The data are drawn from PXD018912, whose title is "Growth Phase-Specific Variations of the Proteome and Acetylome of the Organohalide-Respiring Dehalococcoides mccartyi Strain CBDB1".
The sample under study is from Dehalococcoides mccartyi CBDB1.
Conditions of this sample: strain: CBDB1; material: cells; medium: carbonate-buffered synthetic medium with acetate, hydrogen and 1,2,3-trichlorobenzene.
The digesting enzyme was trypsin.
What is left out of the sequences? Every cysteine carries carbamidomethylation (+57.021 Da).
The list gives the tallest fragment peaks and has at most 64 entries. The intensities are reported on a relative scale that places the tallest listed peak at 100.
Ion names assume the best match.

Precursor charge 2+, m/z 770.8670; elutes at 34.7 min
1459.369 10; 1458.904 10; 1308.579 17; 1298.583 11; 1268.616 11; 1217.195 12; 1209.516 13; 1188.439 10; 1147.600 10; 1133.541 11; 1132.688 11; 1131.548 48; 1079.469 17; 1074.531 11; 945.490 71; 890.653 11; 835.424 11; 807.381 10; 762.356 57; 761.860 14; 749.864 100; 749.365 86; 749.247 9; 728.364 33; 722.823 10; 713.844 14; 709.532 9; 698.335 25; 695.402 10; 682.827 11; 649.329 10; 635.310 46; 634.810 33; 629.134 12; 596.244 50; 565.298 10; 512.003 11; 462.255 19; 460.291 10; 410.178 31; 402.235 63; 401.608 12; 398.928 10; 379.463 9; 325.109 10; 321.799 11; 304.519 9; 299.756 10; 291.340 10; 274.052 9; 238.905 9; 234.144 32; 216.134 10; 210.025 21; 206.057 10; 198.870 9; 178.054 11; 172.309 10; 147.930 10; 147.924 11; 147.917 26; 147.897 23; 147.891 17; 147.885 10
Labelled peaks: 234.144 -> y2 | 462.255 -> y4 | 945.490 -> y9 | 1074.531 -> y10 | 1131.548 -> y11 | 1268.616 -> y12 | 634.810 -> y12^2 | 713.844 -> y14^2 | 410.178 -> b4 | 596.244 -> b6 | 1079.469 -> b11 | 216.134 -> y2-H2O | 761.860 -> p-H2O^2 | 762.356 -> p-NH3^2 | 635.310 -> y12^2 iso1
ID: [Carbamyl]-ASAHGEPLGTDEVSK, probability 0.85
Mods: carbamylation on the N-terminus
Chemical formula: C63H101N19O26
Mass error: +1.9 ppm
From protein: Transketolase (tkt, A0A916KM60)
Position in protein: 261-275
Order not shown by the fragments: S2-A3, P7-D11, E12-V13, S14-K15